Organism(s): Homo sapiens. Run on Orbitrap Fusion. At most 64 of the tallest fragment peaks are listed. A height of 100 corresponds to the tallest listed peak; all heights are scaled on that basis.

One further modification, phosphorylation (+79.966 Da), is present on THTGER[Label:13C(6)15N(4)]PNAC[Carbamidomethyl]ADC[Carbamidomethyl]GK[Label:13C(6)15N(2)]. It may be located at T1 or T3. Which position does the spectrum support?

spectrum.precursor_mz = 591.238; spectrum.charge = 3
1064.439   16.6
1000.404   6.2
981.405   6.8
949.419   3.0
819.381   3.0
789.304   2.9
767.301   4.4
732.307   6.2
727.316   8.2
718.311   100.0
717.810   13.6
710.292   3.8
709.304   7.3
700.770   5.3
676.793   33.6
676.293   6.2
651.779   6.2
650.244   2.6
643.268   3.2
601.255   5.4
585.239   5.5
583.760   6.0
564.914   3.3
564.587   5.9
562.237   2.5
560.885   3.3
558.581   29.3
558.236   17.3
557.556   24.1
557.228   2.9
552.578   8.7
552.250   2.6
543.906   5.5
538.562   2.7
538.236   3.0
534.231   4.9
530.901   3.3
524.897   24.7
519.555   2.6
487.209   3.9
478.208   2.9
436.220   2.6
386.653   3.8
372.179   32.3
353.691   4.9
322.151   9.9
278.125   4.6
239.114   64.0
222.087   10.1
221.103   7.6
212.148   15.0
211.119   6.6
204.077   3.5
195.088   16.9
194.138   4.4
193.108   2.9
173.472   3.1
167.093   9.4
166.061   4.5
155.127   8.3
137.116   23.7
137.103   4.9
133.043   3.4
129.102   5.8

Assigned site T3: THT[Phospho]GER[Label:13C(6)15N(4)]PNAC[Carbamidomethyl]ADC[Carbamidomethyl]GK[Label:13C(6)15N(2)]. When tested against b2 at 239.114 and y13++ at 767.301, the placement at T3 holds and the placement at T1 does not.

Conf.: very strong
Peak assignments: 133.043 imm(C(cam)) | 137.116 y1-H2O | 155.127 y1 | 194.138 y2-H2O | 211.119 a2 | 212.148 y2 | 221.103 b2-H2O | 239.114 b2 | 322.151 b3-H3PO4 | 372.179 y3 | 386.653 b6++ | 487.209 y4 | 557.556 y14+++ | 558.236 y5 | 558.581 precursor-H3PO4+++ | 583.760 y10++ | 585.239 precursor-H2O+++ | 651.779 b12-H3PO4++ | 676.793 y12++ | 700.770 b12++ | 718.311 y13-H3PO4++ | 767.301 y13++ | 789.304 y7 | 1000.404 y9